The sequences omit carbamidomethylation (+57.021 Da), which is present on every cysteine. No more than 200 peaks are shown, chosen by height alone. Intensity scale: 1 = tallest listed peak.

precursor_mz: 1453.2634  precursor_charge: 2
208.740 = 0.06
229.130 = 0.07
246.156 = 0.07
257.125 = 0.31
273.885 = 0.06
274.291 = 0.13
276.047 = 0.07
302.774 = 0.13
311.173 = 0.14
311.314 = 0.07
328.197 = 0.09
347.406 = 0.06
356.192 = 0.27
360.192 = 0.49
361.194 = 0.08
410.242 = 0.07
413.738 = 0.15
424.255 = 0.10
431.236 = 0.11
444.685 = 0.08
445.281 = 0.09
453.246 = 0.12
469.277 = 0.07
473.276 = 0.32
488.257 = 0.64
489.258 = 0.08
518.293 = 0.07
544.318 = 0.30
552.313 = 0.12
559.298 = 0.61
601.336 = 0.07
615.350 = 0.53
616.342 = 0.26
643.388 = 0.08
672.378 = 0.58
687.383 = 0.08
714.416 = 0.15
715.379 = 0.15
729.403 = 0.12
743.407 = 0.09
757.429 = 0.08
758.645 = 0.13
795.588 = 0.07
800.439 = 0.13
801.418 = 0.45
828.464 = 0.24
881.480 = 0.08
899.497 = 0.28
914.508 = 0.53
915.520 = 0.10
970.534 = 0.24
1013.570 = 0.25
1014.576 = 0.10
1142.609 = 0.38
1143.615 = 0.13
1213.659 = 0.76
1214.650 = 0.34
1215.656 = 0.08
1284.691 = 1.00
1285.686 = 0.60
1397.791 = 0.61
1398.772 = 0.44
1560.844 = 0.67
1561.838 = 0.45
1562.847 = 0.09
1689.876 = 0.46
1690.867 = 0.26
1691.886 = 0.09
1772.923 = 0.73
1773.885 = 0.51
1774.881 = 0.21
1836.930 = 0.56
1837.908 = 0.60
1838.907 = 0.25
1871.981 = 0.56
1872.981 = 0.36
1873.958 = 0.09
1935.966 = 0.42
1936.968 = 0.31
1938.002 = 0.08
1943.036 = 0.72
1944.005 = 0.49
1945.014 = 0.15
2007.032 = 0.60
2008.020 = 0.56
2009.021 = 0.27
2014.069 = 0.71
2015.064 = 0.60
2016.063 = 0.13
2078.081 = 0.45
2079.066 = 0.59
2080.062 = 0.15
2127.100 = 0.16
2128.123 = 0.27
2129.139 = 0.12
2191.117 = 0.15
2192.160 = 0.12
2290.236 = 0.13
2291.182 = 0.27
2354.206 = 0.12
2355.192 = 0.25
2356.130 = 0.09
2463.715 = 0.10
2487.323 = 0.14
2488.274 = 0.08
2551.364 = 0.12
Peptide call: VGAGAPVYLAAVM(+15.99)EYLAAEVLELAGNAAR
Confidence: high
Modified residues: oxidation on M13 | Elemental formula: C130H209N33O40S | Theoretical neutral mass: 2904.5055 Da | Explained intensity: 70% | Cleavages seen: 22 of 28 | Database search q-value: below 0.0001 | Precursor neutral mass: 2904.512 Da
Peak labels: 246.16 y2; 431.24 y4; 488.26 y5; 559.30 y6; 672.38 y7; 801.42 y8; 914.51 y9; 1013.57 y10; 1142.61 y11; 1213.66 y12; 1284.69 y13; 1397.79 y14; 1560.84 y15; 1689.88 y16; 1836.93 y17; 1935.97 y18; 2007.03 y19; 2078.08 y20; 2191.12 y21; 2354.21 y22; 356.19 b5; 453.25 b6; 552.31 b7; 715.38 b8; 828.46 b9; 899.50 b10; 970.53 b11; 229.13 y2-NH3; 1772.92 y17-CH4SO; 1871.98 y18-CH4SO; 1943.04 y19-CH4SO; 2014.07 y20-CH4SO; 881.48 b10-H2O; 328.20 a5; 687.38 a8; 257.13 internal NAA; 360.19 internal PVY; 473.28 internal PVYL; 615.35 internal PVYLAA; 361.19 internal PVY M+1; 489.26 y5 M+1; 1014.58 y10 M+1; 1143.62 y11 M+1; 1285.69 y13 M+1; 1561.84 y15 M+1; 1562.85 y15 M+2; 1690.87 y16 M+1; 1872.98 y18-CH4SO M+1; 1936.97 y18 M+1; 2008.02 y19 M+1; 2009.02 y19 M+2; 2015.06 y20-CH4SO M+1; 2016.06 y20-CH4SO M+2; 2355.19 y22 M+1

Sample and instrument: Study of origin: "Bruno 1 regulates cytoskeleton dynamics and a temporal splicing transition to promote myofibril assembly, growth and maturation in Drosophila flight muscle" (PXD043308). The sample was prepared from Drosophila melanogaster. Sample conditions: material: flight muscle. enzyme=trypsin. MS/MS on Q Exactive HF, fragmentation by HCD.